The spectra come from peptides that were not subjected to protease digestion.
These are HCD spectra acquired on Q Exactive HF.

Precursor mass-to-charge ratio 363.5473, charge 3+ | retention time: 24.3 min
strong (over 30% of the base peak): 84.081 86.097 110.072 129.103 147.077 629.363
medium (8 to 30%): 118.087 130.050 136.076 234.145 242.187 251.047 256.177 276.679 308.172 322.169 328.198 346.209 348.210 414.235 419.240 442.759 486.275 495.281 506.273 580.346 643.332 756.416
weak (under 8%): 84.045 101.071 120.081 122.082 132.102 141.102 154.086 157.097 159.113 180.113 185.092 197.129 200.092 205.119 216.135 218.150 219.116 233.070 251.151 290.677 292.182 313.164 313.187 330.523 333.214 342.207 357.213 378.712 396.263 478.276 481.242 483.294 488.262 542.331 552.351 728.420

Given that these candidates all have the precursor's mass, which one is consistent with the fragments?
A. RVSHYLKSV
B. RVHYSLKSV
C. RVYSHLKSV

C (RVYSHLKSV).

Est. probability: 99%
Peak assignments: 84.081 = K-NH3 immonium, 86.097 = L/I immonium, 110.072 = H immonium, 118.087 = y1, 136.076 = Y immonium, 205.119 = y2, 256.177 = b2, 292.182 = y5++, 313.164 = b5-H2O++, 322.169 = b5++, 333.214 = y3, 378.712 = b6++, 419.240 = b3, 442.759 = b7++, 478.276 = a4, 486.275 = b8++, 488.262 = b4-H2O, 506.273 = b4, 643.332 = b5, 728.420 = a6, 756.416 = b6